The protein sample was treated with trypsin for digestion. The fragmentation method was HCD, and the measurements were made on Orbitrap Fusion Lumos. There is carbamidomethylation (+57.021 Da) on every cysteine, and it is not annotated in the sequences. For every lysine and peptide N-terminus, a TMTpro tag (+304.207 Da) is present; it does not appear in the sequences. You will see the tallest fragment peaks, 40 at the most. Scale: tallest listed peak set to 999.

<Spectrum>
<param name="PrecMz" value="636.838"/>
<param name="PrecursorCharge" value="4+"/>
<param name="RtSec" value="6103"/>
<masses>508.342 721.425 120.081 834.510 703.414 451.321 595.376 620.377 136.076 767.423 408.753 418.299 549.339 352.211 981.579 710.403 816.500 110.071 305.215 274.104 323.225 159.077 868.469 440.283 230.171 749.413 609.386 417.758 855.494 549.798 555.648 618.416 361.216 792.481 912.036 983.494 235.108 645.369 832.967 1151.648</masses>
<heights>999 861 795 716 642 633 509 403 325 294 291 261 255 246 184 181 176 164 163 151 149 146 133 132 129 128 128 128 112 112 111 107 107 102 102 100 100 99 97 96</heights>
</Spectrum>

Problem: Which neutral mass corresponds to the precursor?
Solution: Result 2543.323 Da; calc: (m/z − 1.00728) × 4.

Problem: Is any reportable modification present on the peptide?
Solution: No reportable modification.

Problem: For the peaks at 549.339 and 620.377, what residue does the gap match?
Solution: The separation is 71.038, consistent with alanine (A) at residue mass 71.037.

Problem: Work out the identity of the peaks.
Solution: [(451.32, "y1"), (508.34, "y2"), (595.38, "y3"), (710.40, "y4"), (767.42, "y5"), (868.47, "y6"), (983.49, "y7"), (418.30, "b1"), (549.34, "b2"), (620.38, "b3"), (721.43, "b4"), (834.51, "b5"), (981.58, "b6"), (749.41, "y5-H2O"), (703.41, "b4-H2O"), (816.50, "b5-H2O"), (1151.65, "b8-H2O"), (159.08, "int. AS"), (235.11, "int. FS"), (274.10, "int. SAD"), (120.08, "immonium F"), (136.08, "immonium Y"), (305.22, "cleaved tag")]

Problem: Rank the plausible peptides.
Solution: LMATLFSTYASADTGDSGK - very high

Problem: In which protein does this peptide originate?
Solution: Myosin-6 (Myh6, Q02566), residues 617 to 635.

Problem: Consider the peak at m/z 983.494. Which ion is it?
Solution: The m/z 983.494 peak is y7, meaning the last 7 residues (DTGDSGK), charge 1+.

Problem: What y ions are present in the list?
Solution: y1, y2, y3, y4, y5, y6 and y7.